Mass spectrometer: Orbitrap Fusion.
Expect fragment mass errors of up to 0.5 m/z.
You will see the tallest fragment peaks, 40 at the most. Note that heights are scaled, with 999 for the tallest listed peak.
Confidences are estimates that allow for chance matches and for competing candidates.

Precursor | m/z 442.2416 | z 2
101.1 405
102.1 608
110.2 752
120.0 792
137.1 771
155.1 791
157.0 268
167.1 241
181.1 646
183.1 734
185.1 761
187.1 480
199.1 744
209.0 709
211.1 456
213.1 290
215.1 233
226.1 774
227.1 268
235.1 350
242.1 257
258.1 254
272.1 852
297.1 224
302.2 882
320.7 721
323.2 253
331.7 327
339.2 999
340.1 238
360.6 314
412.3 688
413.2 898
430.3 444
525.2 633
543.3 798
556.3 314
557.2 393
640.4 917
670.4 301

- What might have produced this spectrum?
  ENPLQFK(+8) - 99%

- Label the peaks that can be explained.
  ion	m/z
a1	102.1
imm(F)	120.0
y1-H2O	137.1
y1	155.1
b2-H2O	226.1
y4^2+	272.1
y2	302.2
y5^2+	320.7
b3-H2O	323.2
y3-H2O	412.3
y3	430.3
y4	543.3
y5	640.4

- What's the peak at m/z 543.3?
  Ion y4 is the peak at m/z 543.3: the last 4 residues (LQFK), charge 1+.

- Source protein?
  Ezrin (EZR, P15311), residues 73 to 79 (shared; other genes: 1).

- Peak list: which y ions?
  y1, y2, y3, y4 and y5.